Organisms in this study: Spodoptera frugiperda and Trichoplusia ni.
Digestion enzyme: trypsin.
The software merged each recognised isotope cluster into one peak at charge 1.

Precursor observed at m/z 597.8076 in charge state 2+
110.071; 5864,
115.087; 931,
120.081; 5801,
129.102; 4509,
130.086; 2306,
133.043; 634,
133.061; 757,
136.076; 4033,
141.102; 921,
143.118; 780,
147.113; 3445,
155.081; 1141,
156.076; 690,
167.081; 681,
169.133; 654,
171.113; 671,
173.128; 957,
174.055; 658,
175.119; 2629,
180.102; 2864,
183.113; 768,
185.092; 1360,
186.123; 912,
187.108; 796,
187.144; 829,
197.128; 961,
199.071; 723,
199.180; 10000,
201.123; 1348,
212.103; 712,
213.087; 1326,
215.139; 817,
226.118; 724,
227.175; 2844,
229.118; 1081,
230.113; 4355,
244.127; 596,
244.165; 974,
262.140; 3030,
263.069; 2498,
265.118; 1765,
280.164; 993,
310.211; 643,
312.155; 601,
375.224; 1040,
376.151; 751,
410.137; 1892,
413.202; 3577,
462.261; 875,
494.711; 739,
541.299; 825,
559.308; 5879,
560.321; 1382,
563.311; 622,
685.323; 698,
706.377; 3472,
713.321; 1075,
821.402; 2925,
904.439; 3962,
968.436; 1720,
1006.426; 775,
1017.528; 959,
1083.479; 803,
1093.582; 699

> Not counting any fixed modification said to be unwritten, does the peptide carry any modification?
Yes (oxidation on M3).

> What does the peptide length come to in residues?
A total of 10 residues.

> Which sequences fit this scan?
LLM[Oxidation]DFPSIDK
Chance of being right: 0.99

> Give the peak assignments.
Imm-F 120.081
y1-H2O+ 129.102
y1-NH3+ 130.086
y1+ 147.113
a2+ 199.180
b2+ 227.175
y2-H2O+ 244.127
y2+ 262.140
b3-CH4SO+ 310.211
y3+ 375.224
int. LM[Oxidation]D 376.151
int. M[Oxidation]DF 410.137
int. PSID 413.202
y5-H2O+ 541.299
y5+ 559.308
y6+ 706.377
y7+ 821.402
y8-CH4SO+ 904.439
y8+ 968.436
y9-CH4SO+ 1017.528

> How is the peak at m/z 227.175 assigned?
The ion b2+ accounts for m/z 227.175: the first 2 residues (LL), charge 1+.